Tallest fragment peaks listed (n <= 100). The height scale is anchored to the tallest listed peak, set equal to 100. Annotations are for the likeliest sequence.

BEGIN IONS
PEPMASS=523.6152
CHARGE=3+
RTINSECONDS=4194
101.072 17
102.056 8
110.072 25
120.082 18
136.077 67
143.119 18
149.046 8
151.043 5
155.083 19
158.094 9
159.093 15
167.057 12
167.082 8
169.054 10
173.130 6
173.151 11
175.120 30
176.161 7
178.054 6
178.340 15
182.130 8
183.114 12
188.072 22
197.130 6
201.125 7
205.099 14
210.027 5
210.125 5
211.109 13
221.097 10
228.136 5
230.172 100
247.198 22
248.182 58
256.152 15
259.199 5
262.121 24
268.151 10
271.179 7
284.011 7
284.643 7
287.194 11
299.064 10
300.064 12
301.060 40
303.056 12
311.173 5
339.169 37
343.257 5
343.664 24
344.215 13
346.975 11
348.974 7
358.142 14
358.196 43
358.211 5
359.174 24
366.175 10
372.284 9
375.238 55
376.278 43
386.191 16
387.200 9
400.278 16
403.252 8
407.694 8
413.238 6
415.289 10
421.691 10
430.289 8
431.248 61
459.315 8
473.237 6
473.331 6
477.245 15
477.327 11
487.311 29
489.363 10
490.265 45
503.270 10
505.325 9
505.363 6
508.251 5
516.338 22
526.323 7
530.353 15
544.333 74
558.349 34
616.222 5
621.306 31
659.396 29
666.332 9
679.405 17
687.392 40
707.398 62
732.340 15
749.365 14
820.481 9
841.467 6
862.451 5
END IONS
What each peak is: Imm-Q = 101.072; Imm-Y = 136.077; y1-NH3 = 158.094; y1 = 175.120; cleaved tag = 230.172; y2-NH3 = 271.179; b1 = 344.215; y3-NH3 = 358.211; y3 = 375.238; y4-NH3 = 473.237; y4 = 490.265; a3 = 516.338; b3-H2O = 526.323; b3 = 544.333; y5 = 621.306; a4 = 679.405; b4 = 707.398; y6-NH3 = 732.340; y6 = 749.365; b5 = 820.481; y7 = 862.451
Putative peptide: (tmt)-NTVYLQMN(deam)SLR (confidence 99%)
Elemental formula: C65[13C]4H114N17[15N]O21S | Matched intensity: 35% | Backbone bonds with an ion: 8 of 10 | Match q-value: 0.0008 | Precursor neutral mass: 1567.824 Da | Order not shown by the fragments: T2-V3, S9-L10

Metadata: The study's record names Homo sapiens and Rattus norvegicus. Protease used: trypsin. The instrument was Orbitrap Fusion Lumos, and the fragmentation method was HCD.